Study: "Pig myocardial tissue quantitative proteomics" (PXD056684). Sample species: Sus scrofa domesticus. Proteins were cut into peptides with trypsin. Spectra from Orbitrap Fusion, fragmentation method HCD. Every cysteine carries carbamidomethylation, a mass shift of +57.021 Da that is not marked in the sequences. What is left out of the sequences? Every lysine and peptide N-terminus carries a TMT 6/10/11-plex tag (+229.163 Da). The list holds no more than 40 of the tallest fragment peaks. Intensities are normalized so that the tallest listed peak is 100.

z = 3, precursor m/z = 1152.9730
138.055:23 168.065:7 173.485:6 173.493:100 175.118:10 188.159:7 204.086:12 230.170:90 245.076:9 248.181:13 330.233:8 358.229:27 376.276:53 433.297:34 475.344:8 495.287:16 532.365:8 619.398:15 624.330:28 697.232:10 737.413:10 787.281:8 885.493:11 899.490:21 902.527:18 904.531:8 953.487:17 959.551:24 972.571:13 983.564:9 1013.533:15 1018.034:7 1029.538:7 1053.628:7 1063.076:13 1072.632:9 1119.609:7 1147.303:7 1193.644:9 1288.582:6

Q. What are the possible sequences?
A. QHEITDGEITSKPMVLFLGPWSVGK
Confidence in the match: near certain, 99%
Other candidates: none

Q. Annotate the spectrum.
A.
ion	m/z
whole tag	230.170
y1	376.276
y2	433.297
b3	624.330
b1	358.229
y7	959.551
b12²⁺	899.490
y6	902.527
b6	953.487
b2	495.287
y4	619.398
b14²⁺	1013.533
b15²⁺	1063.076
y6-NH3	885.493
b4	737.413
y8	1072.632
y3	532.365
a1	330.233
b16²⁺	1119.609
parent-NH3³⁺	1147.303